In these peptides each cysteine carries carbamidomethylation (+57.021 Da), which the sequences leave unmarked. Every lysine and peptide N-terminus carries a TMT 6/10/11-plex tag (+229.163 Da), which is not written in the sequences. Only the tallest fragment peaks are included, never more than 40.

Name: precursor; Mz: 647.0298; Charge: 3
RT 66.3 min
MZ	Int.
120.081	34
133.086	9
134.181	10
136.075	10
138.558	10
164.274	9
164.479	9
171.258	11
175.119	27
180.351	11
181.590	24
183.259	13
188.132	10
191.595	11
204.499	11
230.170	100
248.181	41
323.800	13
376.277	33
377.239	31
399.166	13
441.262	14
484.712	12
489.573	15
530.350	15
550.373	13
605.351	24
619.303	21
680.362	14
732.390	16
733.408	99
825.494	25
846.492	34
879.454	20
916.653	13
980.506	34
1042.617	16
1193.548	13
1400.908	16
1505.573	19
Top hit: FVEQLITFLSLEDR (0.99)
PTMs: only the fixed ones | Elemental formula: C87[13C]4H144N19[15N]O26 | Calculated monoisotopic mass: 1938.0665 Da | Source protein: Proteasome activator complex subunit 4 (Psme4, A0A0G2KAX0) | Observed mass: 1938.068 Da | Residues whose order the peaks leave open: V2-E3, S10-D13
Assigned peaks: imm F 120.081, y1 175.119, whole tag 230.170, b1 377.239, b3 605.351, y5 619.303, y6 732.390, b4 733.408, b5 846.492, y7 879.454, y8 980.506, b7-H2O 1042.617

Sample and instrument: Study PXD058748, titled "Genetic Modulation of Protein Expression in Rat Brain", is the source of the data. Sample origin: Rattus norvegicus. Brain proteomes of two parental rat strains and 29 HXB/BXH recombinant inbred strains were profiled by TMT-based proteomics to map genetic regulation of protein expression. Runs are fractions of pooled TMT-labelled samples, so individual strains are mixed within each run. Conditions of this sample: material: whole brain. Digestion protease: trypsin. Tandem mass spectra were obtained on Orbitrap Fusion by means of HCD fragmentation.